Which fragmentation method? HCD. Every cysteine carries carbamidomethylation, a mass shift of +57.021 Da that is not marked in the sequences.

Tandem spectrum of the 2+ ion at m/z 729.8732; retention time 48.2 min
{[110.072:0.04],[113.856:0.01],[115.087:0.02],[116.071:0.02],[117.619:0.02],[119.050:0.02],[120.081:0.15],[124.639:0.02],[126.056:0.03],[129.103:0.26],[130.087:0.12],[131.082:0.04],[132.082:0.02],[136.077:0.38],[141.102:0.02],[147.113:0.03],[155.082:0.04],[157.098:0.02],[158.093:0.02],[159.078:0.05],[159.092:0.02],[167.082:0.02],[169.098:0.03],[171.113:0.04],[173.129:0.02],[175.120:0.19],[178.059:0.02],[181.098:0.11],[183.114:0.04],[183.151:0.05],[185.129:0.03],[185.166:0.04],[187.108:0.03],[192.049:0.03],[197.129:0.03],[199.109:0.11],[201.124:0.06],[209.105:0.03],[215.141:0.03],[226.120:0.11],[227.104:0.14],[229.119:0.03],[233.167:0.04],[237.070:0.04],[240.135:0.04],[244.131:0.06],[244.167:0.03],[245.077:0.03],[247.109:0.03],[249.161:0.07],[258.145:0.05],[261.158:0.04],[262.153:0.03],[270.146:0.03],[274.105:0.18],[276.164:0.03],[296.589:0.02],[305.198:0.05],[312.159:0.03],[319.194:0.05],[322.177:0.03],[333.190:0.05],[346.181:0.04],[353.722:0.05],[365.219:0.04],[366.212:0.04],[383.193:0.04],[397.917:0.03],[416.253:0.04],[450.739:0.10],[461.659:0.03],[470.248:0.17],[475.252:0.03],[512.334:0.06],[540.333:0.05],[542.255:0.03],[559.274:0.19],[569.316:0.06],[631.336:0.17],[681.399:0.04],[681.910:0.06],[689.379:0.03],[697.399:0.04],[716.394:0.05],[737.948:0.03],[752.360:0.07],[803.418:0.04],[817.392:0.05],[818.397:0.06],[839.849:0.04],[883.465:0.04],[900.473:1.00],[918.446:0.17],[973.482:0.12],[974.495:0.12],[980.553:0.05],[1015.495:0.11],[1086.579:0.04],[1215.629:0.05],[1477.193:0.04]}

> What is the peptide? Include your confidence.
- KDSLDPSFVHASR: 0.99

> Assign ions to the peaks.
900.47 y8
175.12 y1
559.27 b5
470.25 y4
120.08 imm(F)
227.10 b2-NH3
226.12 b2-H2O
1015.50 y9
450.74 y8++
244.13 b2
569.32 y5
1215.63 y11
333.19 y3
716.39 y6
803.42 y7
110.07 imm(H)
262.15 y2
542.26 b5-NH3
158.09 y1-NH3

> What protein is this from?
KH domain-containing, RNA-binding, signal transduction-associated protein 2 (KHDRBS2, Q5VWX1), residues 14 to 26.

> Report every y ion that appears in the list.
y1, y2, y3, y4, y5, y6, y7, y8, y9 and y11.

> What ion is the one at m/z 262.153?
The peak at m/z 262.153 is y2: the last 2 residues (SR), charge 1+.